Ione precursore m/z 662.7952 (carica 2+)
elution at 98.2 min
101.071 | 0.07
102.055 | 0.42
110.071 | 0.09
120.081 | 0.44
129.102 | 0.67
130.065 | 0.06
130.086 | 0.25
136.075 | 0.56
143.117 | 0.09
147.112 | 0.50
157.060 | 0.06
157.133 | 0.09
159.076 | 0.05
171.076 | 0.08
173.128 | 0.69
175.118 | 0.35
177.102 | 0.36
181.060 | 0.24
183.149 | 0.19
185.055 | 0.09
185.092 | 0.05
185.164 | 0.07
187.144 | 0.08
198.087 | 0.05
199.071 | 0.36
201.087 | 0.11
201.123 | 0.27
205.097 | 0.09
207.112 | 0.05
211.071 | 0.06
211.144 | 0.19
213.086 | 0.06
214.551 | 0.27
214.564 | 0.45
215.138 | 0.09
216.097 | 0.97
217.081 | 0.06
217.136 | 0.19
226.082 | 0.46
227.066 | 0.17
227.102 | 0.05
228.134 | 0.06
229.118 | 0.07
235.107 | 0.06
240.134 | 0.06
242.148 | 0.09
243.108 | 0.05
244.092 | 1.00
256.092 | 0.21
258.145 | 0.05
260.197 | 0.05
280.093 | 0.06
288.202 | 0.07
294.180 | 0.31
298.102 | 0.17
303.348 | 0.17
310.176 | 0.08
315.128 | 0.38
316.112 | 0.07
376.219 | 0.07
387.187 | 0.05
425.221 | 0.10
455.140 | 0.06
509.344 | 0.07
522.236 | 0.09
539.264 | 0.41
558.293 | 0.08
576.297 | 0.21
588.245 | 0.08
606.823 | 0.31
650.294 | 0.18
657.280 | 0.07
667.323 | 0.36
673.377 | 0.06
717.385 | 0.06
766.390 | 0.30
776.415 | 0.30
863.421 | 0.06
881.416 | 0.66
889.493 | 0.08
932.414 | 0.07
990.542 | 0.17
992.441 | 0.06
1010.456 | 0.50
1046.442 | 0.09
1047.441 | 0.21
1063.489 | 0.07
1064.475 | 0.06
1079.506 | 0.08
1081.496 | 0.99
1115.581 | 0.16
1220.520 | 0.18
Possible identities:
- NEAEDVQNMFK (very strong)
Modifications: none
Chemical formula: C55H85N15O21S
Precursor error: -0.5 ppm
Matched intensity: 52%
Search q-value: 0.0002
Annotation:
101.071 immonium Q
102.055 immonium E
120.081 immonium F
129.102 y1-H2O
130.086 y1-NH3
147.112 y1
201.087 internal-EA
216.097 a2
226.082 b2-H2O
227.066 b2-NH3
228.134 internal-VQ
243.108 internal-QN
244.092 b2
294.180 y2
298.102 b3-NH3
315.128 b3
316.112 internal-AED
425.221 y3
522.236 y4-NH3
539.264 y4
650.294 y5-NH3
667.323 y5
766.390 y6
881.416 y7
992.441 y8-H2O
1010.456 y8
1063.489 y9-H2O
1064.475 y9-NH3
1081.496 y9

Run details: Recorded for this sample: organism: microbial mat metagenome (Epsilon- and Gammaproteobacteria); material: filamentous microbial biofilm; setting: shallow-water marine gas vent, about 3 m depth; extract: total protein, Laemmli buffer and urea, in-gel trypsin digest; method: label-free nanoLC-MS/MS, C18, Q Exactive HF, data-dependent acquisition. Digested with trypsin.